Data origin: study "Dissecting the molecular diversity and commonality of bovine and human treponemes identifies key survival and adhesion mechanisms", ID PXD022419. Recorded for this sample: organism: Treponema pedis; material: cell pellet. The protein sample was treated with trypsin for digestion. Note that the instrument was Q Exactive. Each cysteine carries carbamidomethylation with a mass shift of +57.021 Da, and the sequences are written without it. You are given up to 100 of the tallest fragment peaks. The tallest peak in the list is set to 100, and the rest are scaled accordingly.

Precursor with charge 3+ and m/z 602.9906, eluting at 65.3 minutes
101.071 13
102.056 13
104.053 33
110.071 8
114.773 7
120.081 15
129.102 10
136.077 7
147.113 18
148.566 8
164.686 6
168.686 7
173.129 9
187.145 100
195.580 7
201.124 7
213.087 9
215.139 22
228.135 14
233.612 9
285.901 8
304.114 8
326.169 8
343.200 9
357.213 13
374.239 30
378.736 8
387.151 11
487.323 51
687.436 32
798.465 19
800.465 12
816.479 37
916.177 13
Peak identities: 147.113 y1 +K, 374.239 y3 +NL, 487.323 y4 +L, 687.436 y6 +TV, 816.479 y7 +E, 215.139 b2 +TI, 343.200 b3 +Q, 129.102 y1-H2O, 357.213 y3-NH3, 798.465 y7-H2O, 326.169 b3-NH3, 187.145 a2, 173.129 internal TV-CO, 201.124 internal TV, 228.135 internal LN, 304.114 internal TSD, 101.071 immonium Q, 102.056 immonium E, 104.053 immonium M
Best match: TIQTSDTMLETVLNLK - 90%
Modifications: none
Calculated mass: 1805.9445 Da
Precursor mass error: +3.0 ppm
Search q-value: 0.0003
Stretches of unproven order: T1-I2, T4-L9, T11-V12, N14-L15